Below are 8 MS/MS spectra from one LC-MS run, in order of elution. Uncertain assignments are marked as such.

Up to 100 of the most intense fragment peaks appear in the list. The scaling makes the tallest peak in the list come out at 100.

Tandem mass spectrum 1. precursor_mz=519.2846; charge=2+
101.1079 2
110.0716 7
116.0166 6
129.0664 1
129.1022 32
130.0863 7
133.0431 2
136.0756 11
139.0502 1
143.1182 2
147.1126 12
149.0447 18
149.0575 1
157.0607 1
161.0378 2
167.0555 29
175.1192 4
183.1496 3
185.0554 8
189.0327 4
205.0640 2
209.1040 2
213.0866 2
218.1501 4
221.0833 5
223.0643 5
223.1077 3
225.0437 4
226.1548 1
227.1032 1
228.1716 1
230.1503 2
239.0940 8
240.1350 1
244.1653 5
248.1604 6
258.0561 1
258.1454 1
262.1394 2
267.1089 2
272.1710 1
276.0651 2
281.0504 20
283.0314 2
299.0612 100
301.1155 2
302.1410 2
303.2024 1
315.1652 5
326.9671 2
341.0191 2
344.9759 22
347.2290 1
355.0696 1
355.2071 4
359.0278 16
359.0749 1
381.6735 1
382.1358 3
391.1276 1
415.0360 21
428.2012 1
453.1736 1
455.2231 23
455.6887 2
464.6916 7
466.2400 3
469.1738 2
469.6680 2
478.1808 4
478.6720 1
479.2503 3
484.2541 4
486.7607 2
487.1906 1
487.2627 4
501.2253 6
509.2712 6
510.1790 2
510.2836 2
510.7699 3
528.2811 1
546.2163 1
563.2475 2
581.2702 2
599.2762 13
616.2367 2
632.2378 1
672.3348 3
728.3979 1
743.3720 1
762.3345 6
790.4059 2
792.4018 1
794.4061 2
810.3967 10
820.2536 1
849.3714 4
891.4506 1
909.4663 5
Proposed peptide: KVGNEYVTK (0.80)
Ions assigned: a1 = 101.1079; y1-H2O = 129.1022; y1-NH3 = 130.0863; imm. Y = 136.0756; y1 = 147.1126; b2 = 228.1716; y2-H2O = 230.1503; y2 = 248.1604; y3 = 347.2290; y4 = 510.2836; prec-NH3++ = 510.7699; b5 = 528.2811; b7 = 790.4059; y7 = 810.3967; b8 = 891.4506; y8 = 909.4663

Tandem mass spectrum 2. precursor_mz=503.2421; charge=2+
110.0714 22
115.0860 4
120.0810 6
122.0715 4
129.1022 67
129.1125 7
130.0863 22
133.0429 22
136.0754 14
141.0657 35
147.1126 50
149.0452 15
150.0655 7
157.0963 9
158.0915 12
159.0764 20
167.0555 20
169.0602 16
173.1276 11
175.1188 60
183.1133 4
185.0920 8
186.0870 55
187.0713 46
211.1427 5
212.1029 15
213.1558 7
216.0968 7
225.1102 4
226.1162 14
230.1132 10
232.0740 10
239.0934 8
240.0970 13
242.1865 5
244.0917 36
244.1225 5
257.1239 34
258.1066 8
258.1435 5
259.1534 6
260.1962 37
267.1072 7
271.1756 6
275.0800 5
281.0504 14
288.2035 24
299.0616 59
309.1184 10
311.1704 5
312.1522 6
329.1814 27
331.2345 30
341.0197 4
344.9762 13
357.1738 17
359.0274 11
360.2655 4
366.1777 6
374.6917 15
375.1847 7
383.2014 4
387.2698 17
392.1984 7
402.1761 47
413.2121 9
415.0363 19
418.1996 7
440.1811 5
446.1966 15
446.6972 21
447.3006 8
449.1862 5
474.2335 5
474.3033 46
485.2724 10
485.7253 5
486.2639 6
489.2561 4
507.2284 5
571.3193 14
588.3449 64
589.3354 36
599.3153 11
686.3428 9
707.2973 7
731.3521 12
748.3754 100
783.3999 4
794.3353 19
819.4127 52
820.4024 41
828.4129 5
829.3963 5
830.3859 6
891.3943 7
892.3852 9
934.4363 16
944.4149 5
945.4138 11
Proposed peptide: AN(deam)AC(cam)NSVIR (0.95)
Theoretical neutral mass: 1004.4709 Da
From protein: Sarcoplasmic/endoplasmic reticulum calcium ATPase 1 (Atp2a1, Q8R429)
Ions assigned: imm. R = 129.1125; imm. C(cam) = 133.0429; y1-NH3 = 158.0915; a2 = 159.0764; b2-H2O = 169.0602; y1 = 175.1188; b2 = 187.0713; a3 = 230.1132; b3-H2O = 240.0970; b3 = 258.1066; y2-NH3 = 271.1756; y2 = 288.2035; y6-NH3++ = 366.1777; y6++ = 374.6917; y3 = 387.2698; y4 = 474.3033; y5-NH3 = 571.3193; y5 = 588.3449; y6-NH3 = 731.3521; y6 = 748.3754; y7 = 819.4127; y8 = 934.4363

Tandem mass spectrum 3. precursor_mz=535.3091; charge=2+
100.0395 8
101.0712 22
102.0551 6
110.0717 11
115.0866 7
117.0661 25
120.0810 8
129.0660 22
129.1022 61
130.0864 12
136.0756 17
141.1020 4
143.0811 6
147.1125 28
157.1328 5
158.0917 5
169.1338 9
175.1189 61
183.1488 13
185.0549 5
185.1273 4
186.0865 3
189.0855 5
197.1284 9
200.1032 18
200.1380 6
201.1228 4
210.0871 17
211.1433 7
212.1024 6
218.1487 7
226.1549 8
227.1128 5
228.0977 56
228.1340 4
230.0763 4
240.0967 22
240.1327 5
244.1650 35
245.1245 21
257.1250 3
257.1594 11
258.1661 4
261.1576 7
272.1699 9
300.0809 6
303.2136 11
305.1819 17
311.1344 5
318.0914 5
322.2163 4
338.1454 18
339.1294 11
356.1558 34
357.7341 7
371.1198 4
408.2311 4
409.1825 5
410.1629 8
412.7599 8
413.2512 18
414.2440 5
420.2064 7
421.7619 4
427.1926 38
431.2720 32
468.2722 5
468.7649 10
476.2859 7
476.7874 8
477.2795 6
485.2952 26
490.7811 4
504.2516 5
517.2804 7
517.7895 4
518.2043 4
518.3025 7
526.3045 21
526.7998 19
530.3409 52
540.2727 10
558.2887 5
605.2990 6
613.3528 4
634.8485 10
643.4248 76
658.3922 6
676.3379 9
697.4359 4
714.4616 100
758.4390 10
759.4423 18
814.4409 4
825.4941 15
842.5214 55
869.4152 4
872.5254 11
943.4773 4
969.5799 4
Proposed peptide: (fo)-AQQALVQKR (0.80)
Ions assigned: b1 = 100.0395; imm. Q = 101.0712; int AL-CO = 157.1328; y1-NH3 = 158.0917; y1 = 175.1189; int AL = 185.1273; a2 = 200.1032; int VQ-CO = 200.1380; b2-H2O = 210.0871; b2 = 228.0977; int VQ = 228.1340; int QQ = 257.1250; y4-NH3++ = 257.1594; y2 = 303.2136; y5++ = 322.2163; b3-H2O = 338.1454; b3-NH3 = 339.1294; b3 = 356.1558; y6++ = 357.7341; b4-H2O = 409.1825; b4-NH3 = 410.1629; y7-NH3++ = 413.2512; y3-NH3 = 414.2440; y7++ = 421.7619; b4 = 427.1926; y3 = 431.2720; y8-NH3++ = 477.2795; prec-H2O++ = 526.3045; prec-NH3++ = 526.7998; y4 = 530.3409; b5 = 540.2727; y5 = 643.4248; y6-NH3 = 697.4359; y6 = 714.4616; y7-NH3 = 825.4941; y7 = 842.5214

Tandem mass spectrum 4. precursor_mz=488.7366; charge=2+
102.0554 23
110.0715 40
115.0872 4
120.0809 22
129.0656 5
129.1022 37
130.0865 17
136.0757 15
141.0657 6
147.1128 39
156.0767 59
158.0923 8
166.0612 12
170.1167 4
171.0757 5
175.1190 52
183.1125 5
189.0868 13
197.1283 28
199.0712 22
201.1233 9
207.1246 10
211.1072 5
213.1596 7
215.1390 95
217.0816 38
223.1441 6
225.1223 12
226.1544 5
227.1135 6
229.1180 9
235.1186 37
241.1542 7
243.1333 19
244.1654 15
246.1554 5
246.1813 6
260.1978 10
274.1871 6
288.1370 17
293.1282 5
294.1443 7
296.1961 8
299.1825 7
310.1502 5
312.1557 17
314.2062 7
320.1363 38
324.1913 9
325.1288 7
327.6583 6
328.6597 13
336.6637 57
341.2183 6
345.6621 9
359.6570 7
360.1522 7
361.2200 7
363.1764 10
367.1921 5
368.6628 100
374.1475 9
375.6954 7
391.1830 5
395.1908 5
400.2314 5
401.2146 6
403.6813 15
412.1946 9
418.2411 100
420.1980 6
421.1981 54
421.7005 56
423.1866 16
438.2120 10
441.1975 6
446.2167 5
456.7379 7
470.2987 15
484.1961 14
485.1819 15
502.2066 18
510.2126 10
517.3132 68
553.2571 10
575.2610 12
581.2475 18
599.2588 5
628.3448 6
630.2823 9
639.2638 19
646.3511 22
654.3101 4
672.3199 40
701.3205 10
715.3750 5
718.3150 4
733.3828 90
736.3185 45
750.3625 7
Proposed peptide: (fo)-LVPHQM(ox)AH (0.85)
Theoretical neutral mass: 975.4596 Da
Ions assigned: imm. H = 110.0715; y1 = 156.0767; a2 = 213.1596; b2-H2O = 223.1441; y2 = 227.1135; b2 = 241.1542; y5-CH4SO++ = 288.1370; y3-CH4SO = 310.1502; y5++ = 320.1363; y6-CH4SO++ = 336.6637; y6-NH3++ = 360.1522; int PHQ = 363.1764; y6++ = 368.6628; y3 = 374.1475; y4-CH4SO = 438.2120; prec-CH4SO++ = 456.7379; y4-H2O = 484.1961; y4-NH3 = 485.1819; y4 = 502.2066; int PHQM(ox) = 510.2126; int PHQM(ox)A = 581.2475; y5 = 639.2638; y6-CH4SO = 672.3199; y6 = 736.3185; b6 = 750.3625

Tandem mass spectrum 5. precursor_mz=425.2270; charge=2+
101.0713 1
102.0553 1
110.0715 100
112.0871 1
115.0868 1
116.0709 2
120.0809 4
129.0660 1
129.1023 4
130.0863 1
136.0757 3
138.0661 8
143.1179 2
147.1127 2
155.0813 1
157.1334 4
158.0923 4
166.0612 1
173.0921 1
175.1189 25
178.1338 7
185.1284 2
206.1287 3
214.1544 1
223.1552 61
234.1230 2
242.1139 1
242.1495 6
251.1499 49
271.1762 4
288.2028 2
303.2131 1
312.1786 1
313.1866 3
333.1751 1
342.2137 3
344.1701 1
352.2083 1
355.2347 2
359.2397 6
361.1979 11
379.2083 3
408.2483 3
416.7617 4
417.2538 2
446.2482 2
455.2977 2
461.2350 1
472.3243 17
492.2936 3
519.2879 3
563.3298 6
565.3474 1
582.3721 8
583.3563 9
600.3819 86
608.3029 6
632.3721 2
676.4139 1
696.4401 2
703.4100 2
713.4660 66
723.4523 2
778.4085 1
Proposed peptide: AGIFQS(fo)AK (0.40)
Ions assigned: a2 = 101.0713; imm. F = 120.0809; b2 = 129.0660; y1-H2O = 129.1023; y1-NH3 = 130.0863; y1 = 147.1127; a3 = 214.1544; b3 = 242.1495; y3 = 333.1751; y6++ = 361.1979; y4 = 461.2350; y5 = 608.3029; y7 = 778.4085

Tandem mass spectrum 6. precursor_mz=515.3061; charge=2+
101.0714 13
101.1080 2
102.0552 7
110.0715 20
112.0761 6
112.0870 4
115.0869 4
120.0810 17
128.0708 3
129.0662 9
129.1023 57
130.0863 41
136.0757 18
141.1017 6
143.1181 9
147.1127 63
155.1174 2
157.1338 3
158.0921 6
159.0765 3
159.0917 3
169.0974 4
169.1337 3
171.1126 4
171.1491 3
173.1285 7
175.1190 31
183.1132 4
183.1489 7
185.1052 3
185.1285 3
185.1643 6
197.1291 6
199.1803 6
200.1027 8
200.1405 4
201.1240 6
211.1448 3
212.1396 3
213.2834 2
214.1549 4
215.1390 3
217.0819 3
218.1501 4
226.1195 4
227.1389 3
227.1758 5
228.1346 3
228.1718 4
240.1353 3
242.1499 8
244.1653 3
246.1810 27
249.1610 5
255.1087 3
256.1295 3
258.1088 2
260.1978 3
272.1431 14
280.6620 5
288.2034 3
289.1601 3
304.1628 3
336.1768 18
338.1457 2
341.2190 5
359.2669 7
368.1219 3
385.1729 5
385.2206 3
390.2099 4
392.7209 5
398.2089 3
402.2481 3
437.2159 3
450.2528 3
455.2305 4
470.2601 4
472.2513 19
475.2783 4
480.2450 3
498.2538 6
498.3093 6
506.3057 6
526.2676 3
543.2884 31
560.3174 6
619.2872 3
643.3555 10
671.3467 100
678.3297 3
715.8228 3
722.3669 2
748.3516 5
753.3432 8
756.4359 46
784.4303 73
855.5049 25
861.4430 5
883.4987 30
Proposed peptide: RS(fo)TVAQLVK (0.40); else (fo)-RSTVAQLVK (0.35); else RST(fo)VAQLVK (0.05)
The fragments leave the site open.
Ions assigned for the leading candidate: imm. Q = 101.0714; imm. K = 101.1080; imm. R-NH3 = 112.0870; y1-H2O = 129.1023; y1-NH3 = 130.0863; int VA-CO = 143.1181; y1 = 147.1127; int VA = 171.1126; int TV-CO = 173.1285; int TV-H2O = 183.1132; int AQ = 200.1027; int TV = 201.1240; int QL-CO = 214.1549; int S(fo)T = 217.0819; y2-H2O = 228.1718; int QL = 242.1499; y4++ = 244.1653; y2 = 246.1810; b2-NH3 = 255.1087; b6++ = 336.1768; int QLV = 341.2190; y3 = 359.2669; b7++ = 392.7209; b4 = 472.2513; prec-H2O++ = 506.3057; b5 = 543.2884; a6 = 643.3555; b6 = 671.3467; a7 = 756.4359; b7 = 784.4303; a8 = 855.5049; b8 = 883.4987

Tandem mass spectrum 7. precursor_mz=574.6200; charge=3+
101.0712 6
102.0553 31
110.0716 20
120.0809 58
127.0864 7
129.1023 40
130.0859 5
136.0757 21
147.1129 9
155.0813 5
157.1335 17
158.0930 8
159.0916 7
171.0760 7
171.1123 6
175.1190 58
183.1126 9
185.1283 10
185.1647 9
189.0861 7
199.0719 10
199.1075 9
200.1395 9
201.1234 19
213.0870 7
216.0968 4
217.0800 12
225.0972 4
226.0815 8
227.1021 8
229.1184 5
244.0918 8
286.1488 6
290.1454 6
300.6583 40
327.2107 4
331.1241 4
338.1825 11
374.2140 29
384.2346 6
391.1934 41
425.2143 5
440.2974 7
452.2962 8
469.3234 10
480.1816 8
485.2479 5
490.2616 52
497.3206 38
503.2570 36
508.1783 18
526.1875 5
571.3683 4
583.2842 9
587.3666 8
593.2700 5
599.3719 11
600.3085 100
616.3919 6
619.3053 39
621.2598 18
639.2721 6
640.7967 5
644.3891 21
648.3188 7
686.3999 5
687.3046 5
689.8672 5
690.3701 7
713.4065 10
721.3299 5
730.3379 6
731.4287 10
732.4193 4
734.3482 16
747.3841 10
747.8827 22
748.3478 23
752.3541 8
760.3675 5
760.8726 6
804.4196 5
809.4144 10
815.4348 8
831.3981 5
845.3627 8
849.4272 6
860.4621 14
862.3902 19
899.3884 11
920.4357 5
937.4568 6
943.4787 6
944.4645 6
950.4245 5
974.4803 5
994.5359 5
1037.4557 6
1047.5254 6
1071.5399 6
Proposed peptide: (cam)-RIGIFSENEEVTDR (0.70)
Ions assigned: imm. E = 102.0553; imm. F = 120.0809; y1-NH3 = 158.0930; y1 = 175.1190; y2 = 290.1454; b2 = 327.2107; int SEN = 331.1241; b3 = 384.2346; y3 = 391.1934; a4 = 469.3234; y4 = 490.2616; b4 = 497.3206; a5 = 616.3919; y5 = 619.3053; b5 = 644.3891; b6-H2O = 713.4065; y6-H2O = 730.3379; y6 = 748.3478; y7-NH3 = 845.3627; b7 = 860.4621; y7 = 862.3902

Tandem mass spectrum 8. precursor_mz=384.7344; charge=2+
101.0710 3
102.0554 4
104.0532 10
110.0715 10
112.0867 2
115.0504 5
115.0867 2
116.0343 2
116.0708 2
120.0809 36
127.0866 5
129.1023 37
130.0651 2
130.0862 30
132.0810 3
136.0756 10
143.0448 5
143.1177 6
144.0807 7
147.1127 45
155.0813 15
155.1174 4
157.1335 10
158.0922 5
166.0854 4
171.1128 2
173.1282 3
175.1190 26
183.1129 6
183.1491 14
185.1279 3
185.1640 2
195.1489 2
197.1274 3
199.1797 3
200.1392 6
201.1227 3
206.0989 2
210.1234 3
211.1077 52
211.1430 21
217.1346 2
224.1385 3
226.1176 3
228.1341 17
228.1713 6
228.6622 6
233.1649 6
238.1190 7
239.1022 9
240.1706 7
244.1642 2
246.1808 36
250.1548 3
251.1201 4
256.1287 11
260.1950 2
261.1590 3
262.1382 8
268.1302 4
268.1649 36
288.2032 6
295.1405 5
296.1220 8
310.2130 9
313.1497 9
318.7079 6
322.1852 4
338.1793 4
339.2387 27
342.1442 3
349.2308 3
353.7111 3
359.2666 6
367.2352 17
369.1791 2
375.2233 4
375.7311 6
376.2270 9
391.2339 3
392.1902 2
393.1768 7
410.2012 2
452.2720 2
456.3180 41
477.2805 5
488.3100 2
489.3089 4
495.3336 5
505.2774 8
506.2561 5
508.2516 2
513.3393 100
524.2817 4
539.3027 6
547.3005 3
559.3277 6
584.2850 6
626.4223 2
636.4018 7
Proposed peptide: (fo)-NIGPLVK (0.70)
Ions assigned: a1 = 115.0504; int GP-CO = 127.0866; y1-H2O = 129.1023; y1-NH3 = 130.0862; b1 = 143.0448; int IG-CO = 143.1177; y1 = 147.1127; int GP = 155.0813; int IG = 171.1128; int PL-CO = 183.1491; int PL = 211.1430; a2 = 228.1341; y2-H2O = 228.1713; y4++ = 228.6622; b2-H2O = 238.1190; b2-NH3 = 239.1022; y2 = 246.1808; b2 = 256.1287; int IGP = 268.1649; b3-H2O = 295.1405; b3-NH3 = 296.1220; int PLV = 310.2130; b3 = 313.1497; y3 = 359.2666; int GPLV = 367.2352; prec-H2O++ = 375.7311; b4-H2O = 392.1902; b4-NH3 = 393.1768; b4 = 410.2012; y4 = 456.3180; b5-H2O = 505.2774; b5-NH3 = 506.2561; y5 = 513.3393; y6 = 626.4223

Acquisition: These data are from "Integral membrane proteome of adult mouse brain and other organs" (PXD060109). Sample species: Mus musculus. The protease here was trypsin.